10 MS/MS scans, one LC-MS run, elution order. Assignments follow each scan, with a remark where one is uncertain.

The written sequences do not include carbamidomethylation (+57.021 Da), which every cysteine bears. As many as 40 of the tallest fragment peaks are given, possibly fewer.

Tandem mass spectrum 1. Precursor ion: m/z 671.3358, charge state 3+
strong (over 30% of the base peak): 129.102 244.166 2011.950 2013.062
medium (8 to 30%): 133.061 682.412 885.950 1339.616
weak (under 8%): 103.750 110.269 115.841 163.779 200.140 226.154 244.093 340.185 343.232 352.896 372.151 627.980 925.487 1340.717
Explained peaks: [(129.102, "y_1-H2O"), (226.154, "y_2-H2O"), (244.093, "b_2"), (244.166, "y_2"), (340.185, "int. PLE"), (343.232, "y_3"), (372.151, "b_4"), (682.412, "y_6")]
Potential peptides:
1. DQGAEKN(+0.98)GSNEAKPLEVPK | 75%
2. DQGAEKNGSN(+0.98)EAKPLEVPK | 15%

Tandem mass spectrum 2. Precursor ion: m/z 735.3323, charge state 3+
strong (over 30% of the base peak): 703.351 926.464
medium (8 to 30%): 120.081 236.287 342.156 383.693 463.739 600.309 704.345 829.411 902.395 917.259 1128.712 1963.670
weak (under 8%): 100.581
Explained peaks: [(120.081, "imm(F)"), (463.739, "y_10 2+"), (600.309, "y_6"), (829.411, "y_9"), (902.395, "b_7"), (926.464, "y_10")]
Potential peptides:
1. CQHTDLFCNTPTGAPAEGAR isolated at M+1 | 60%
2. anything else | 40%

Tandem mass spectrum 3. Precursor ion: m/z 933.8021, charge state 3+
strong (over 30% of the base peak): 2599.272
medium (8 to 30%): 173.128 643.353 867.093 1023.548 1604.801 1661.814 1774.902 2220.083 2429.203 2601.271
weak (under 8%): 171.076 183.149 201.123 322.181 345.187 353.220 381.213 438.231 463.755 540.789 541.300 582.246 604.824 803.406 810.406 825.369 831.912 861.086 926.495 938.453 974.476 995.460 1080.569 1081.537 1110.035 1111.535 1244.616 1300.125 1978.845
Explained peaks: [(171.076, "int. P(+15.99)G"), (173.128, "a_2"), (201.123, "b_2"), (322.181, "y_6 2+"), (345.187, "y_3"), (381.213, "int. LP(+15.99)GP"), (438.231, "int. P(+15.99)GPIG"), (463.755, "y_9 2+"), (540.789, "y_11 2+"), (582.246, "int. PP(+15.99)GEQG"), (604.824, "y_12 2+"), (643.353, "y_6"), (867.093, "y_27 3+"), (926.495, "y_9"), (1023.548, "y_10"), (1080.569, "y_11"), (1081.537, "y_22 2+"), (1110.035, "y_23 2+"), (1300.125, "y_27 2+"), (1604.801, "y_16"), (1661.814, "y_17"), (1774.902, "y_18"), (2429.203, "y_25"), (2599.272, "y_27")]
Potential peptides:
1. SLP(+15.99)GPIGSQGDIGPP(+15.99)GEQGPP(+15.99)GLP(+15.99)GKP(+15.99)GR | 35%
2. anything else | 65%

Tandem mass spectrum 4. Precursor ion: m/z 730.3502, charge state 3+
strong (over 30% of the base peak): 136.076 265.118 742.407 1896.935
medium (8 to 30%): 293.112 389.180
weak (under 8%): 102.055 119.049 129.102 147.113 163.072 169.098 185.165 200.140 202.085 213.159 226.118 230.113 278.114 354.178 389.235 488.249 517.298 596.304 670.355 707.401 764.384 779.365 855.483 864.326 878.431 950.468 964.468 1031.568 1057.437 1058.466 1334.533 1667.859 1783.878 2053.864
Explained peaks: [(102.055, "imm(E)"), (129.102, "y_1-H2O"), (136.076, "imm(Y)"), (147.113, "y_1"), (226.118, "int. PQ"), (265.118, "a_2"), (278.114, "int. YN"), (293.112, "b_2"), (354.178, "int. PQQ"), (389.235, "y_3"), (488.249, "int. YNIP"), (517.298, "y_4"), (596.304, "int. PQQLE"), (742.407, "y_6"), (855.483, "y_7"), (1057.437, "b_9"), (1334.533, "b_11"), (1667.859, "y_14"), (1896.935, "y_16")]
Potential peptides:
1. YENDGELTLYNIPQQLEK, carrying a sodium ion in place of a proton (+21.982 Da) at an undetermined site | 40%
2. anything else | 60%

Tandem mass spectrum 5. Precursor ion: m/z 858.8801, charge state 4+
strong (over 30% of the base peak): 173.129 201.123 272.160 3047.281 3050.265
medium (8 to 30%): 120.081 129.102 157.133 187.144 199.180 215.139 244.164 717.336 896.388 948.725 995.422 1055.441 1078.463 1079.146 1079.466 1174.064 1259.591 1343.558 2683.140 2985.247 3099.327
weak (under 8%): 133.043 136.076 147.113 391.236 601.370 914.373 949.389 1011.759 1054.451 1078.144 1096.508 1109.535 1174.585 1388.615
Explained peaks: [(120.081, "imm(F)"), (129.102, "y_1-H2O"), (133.043, "imm(C(cam))"), (136.076, "imm(Y)"), (147.113, "y_1"), (173.129, "a_2"), (201.123, "b_2"), (244.164, "y_2"), (272.160, "b_3"), (391.236, "y_3"), (601.370, "y_5"), (948.725, "y_23 3+"), (1054.451, "y_26 3+"), (1078.144, "y_27 3+")]
Potential peptides:
1. SLAIGFCPSHDGGYFM(+15.99)YDCQEKDHPLFPK | 35%
2. anything else | 65%

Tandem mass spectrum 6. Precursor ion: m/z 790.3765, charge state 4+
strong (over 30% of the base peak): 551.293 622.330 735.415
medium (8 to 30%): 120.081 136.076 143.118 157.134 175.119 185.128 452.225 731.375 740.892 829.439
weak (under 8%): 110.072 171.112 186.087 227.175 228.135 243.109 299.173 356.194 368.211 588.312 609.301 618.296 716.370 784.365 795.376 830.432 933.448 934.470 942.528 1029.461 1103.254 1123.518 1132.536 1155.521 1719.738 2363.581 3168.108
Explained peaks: [(110.072, "imm(H)"), (120.081, "imm(F)"), (136.076, "imm(Y)"), (143.118, "int. AV-CO"), (157.134, "a_2"), (171.112, "int. AV"), (175.119, "y_1"), (185.128, "b_2"), (186.087, "int. GQ"), (227.175, "int. IL"), (299.173, "int. GQL"), (368.211, "y_6 2+"), (452.225, "y_3"), (551.293, "y_4"), (618.296, "b_6"), (622.330, "y_5"), (731.375, "b_7"), (735.415, "y_6"), (933.448, "b_9-H2O"), (1132.536, "y_20 2+")]
Potential peptides:
1. AITM(+15.99)GQLYGQFDAVSHEWSDGILAVNYR isolated at M+1 | 85%
2. anything else | 15%
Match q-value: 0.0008

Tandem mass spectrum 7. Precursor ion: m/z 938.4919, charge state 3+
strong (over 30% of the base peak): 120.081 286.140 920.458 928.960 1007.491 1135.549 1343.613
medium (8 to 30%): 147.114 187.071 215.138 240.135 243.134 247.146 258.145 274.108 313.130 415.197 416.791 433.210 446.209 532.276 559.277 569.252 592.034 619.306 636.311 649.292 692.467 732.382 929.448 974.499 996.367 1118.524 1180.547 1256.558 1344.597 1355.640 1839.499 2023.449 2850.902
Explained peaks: [(120.081, "imm(F)"), (147.114, "y_1"), (215.138, "a_2"), (243.134, "b_2"), (258.145, "y_2-NH3"), (433.210, "int. VMTT"), (559.277, "y_10-H2O 2+"), (619.306, "y_5"), (732.382, "y_6"), (920.458, "y_8"), (974.499, "b_8"), (1007.491, "y_9"), (1118.524, "y_10-NH3"), (1135.549, "y_10")]
Potential peptides:
1. ELEDFKLVMTTIGTVQSSTLTNEQK isolated at M+1 | 90%
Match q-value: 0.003

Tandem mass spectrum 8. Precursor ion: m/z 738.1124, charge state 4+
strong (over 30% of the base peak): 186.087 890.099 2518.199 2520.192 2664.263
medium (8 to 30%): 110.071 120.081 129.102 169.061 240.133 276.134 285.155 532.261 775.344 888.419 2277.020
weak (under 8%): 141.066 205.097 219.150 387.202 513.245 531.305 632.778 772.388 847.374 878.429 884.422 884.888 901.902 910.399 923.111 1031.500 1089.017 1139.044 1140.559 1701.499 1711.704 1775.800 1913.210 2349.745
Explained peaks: [(110.071, "imm(H)"), (120.081, "imm(F)"), (169.061, "b_2-NH3"), (186.087, "b_2"), (205.097, "int. FG"), (276.134, "int. FGA"), (285.155, "b_3"), (513.245, "y_8 2+"), (532.261, "y_4"), (775.344, "y_6"), (888.419, "y_7"), (901.902, "y_14-NH3 2+"), (910.399, "y_14 2+"), (1031.500, "b_18 2+"), (1139.044, "y_18 2+"), (2518.199, "y_21")]
Potential peptides:
1. ANVFGALTDLKQDFFEQHIQN(+0.98)GNWR | 90%

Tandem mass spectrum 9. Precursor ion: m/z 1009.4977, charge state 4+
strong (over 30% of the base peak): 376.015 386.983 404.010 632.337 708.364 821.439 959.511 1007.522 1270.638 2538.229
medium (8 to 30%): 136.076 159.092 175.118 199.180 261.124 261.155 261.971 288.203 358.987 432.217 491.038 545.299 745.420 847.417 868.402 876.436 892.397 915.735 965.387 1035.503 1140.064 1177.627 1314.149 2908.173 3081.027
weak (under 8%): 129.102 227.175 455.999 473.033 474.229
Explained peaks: [(136.076, "imm(Y)"), (159.092, "imm(W)"), (175.118, "y_1"), (199.180, "a_2"), (227.175, "b_2"), (288.203, "y_2"), (545.299, "y_4"), (708.364, "y_5"), (745.420, "y_13 2+"), (821.439, "y_6"), (868.402, "b_24 3+"), (915.735, "b_26 3+"), (1007.522, "y_7"), (1035.503, "y_19 2+"), (1177.627, "y_9"), (2538.229, "y_23")]
Potential peptides:
1. ILAELDTDRIEVENCGHAESAAEGAALGIWLYQELR + a sodium ion in place of a proton (+21.982 Da) (site open) | 20%
2. ILAELDTDRIEVENCGHAESAAEGAALGIWIYQELR with a sodium ion in place of a proton (+21.982 Da); the site is not settled | 20%
3. anything else | 60%

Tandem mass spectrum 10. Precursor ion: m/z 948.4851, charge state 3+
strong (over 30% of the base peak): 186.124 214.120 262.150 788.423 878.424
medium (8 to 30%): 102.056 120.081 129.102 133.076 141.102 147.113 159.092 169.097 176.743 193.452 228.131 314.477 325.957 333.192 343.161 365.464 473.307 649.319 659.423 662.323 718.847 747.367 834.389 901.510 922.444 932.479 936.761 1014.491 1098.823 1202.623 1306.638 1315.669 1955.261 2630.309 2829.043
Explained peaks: [(102.056, "imm(E)"), (120.081, "imm(F)"), (129.102, "y_1-H2O"), (147.113, "y_1"), (159.092, "imm(W)"), (186.124, "a_2"), (214.120, "b_2"), (343.161, "b_3"), (473.307, "y_4"), (662.323, "b_12 2+"), (718.847, "b_13 2+"), (747.367, "b_14 2+"), (788.423, "y_6"), (878.424, "b_16 2+"), (901.510, "y_7"), (1202.623, "y_10"), (1306.638, "y_23-NH3 2+")]
Potential peptides:
1. NVEGQFHLHGGFLGFDSVIWEVVQK isolated at M+1 | 90%
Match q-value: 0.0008

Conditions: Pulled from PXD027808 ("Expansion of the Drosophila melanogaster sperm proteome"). Sample organism: Drosophila melanogaster. Recorded for this sample: strain: w1118; material: sperm from seminal vesicles; time: 7 days old; medium: cornmeal medium. Enzymatic digestion was performed using trypsin. Acquisition instrument: Q Exactive.